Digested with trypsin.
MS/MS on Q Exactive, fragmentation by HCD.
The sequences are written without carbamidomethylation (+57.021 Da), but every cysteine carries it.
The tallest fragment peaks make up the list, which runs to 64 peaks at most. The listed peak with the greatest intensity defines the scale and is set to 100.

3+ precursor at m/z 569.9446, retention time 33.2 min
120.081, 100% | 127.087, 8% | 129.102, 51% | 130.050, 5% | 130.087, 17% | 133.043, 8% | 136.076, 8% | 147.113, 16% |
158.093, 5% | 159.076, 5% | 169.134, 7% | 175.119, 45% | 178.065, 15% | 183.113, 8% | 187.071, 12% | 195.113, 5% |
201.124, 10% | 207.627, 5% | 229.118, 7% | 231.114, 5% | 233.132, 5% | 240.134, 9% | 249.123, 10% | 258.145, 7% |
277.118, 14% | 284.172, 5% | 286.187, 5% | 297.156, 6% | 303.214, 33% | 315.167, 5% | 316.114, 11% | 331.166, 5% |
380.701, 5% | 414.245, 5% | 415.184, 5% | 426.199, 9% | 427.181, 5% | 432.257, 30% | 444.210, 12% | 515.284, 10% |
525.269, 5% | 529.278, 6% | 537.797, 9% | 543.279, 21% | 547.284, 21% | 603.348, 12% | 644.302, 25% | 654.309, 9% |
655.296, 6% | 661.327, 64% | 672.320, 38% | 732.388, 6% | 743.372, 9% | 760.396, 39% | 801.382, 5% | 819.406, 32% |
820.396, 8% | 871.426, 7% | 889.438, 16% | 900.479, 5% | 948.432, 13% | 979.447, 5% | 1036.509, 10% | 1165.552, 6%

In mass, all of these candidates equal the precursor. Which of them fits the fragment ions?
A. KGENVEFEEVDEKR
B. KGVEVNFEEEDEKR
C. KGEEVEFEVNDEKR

Best fit: C
For the b and y ions, the match counts are 5 for A, 4 for B and 16 for C.

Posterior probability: 99%
What each peak is:
- 175.119: y1
- 303.214: y2
- 432.257: y3
- 547.284: y4
- 661.327: y5
- 331.166: y5^2
- 760.396: y6
- 380.701: y6^2
- 889.438: y7
- 1036.509: y8
- 1165.552: y9
- 315.167: b3
- 444.210: b4
- 543.279: b5
- 672.320: b6
- 948.432: b8
- 158.093: y1-NH3
- 286.187: y2-NH3
- 414.245: y3-H2O
- 207.627: y3-H2O^2
- 529.278: y4-H2O
- 644.302: y5-NH3
- 743.372: y6-NH3
- 871.426: y7-H2O
- 297.156: b3-H2O
- 426.199: b4-H2O
- 427.181: b4-NH3
- 525.269: b5-H2O
- 654.309: b6-H2O
- 655.296: b6-NH3
- 801.382: b7-H2O
- 515.284: a5
- 159.076: internal GE-CO
- 187.071: internal GE
- 201.124: internal EV-CO
- 229.118: internal EV
- 240.134: internal EK-H2O
- 249.123: internal EF-CO
- 258.145: internal EK
- 277.118: internal EF
- 316.114: internal GEE
- 415.184: internal GEEV
- 120.081: F immonium